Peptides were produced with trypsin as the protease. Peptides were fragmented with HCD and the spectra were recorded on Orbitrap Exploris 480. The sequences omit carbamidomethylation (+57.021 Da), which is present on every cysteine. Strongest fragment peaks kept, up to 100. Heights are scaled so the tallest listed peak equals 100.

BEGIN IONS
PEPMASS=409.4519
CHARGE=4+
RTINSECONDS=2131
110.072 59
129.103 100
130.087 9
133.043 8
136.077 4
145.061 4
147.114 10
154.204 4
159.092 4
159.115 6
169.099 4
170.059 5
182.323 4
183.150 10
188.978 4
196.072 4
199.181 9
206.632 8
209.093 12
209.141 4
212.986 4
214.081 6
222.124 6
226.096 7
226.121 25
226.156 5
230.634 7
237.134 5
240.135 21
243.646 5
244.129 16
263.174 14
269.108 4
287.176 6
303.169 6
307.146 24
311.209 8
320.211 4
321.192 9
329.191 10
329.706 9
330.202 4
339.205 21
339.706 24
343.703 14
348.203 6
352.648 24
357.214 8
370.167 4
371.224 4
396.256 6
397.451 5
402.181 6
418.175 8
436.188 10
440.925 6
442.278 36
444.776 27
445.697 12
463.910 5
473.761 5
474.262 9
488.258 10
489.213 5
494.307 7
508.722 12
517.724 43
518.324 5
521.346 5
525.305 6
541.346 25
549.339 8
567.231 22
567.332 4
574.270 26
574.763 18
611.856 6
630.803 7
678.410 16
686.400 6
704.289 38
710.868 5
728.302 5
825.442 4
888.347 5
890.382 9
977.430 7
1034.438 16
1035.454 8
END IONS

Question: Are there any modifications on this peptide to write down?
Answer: None to report.

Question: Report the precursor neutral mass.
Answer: The calculation (m/z − 1.00728) × 4 returns 1633.778 Da.

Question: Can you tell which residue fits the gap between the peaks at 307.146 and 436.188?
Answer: The spacing of 129.042 matches glutamate (E), whose residue mass is 129.043.

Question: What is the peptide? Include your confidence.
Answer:
- MDKILGSSVHMECK: confident

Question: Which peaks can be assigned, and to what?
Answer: 147.114 -> y1 | 307.146 -> y2 | 436.188 -> y3 | 567.231 -> y4 | 704.289 -> y5 | 352.648 -> y5^2+ | 402.181 -> y6^2+ | 890.382 -> y7 | 445.697 -> y7^2+ | 977.430 -> y8 | 489.213 -> y8^2+ | 1034.438 -> y9 | 517.724 -> y9^2+ | 574.270 -> y10^2+ | 630.803 -> y11^2+ | 488.258 -> b4 | 129.103 -> y1-H2O | 130.087 -> y1-NH3 | 418.175 -> y3-H2O | 508.722 -> y9-H2O^2+ | 357.214 -> DKI internal | 110.072 -> H immonium | 133.043 -> C(cam) immonium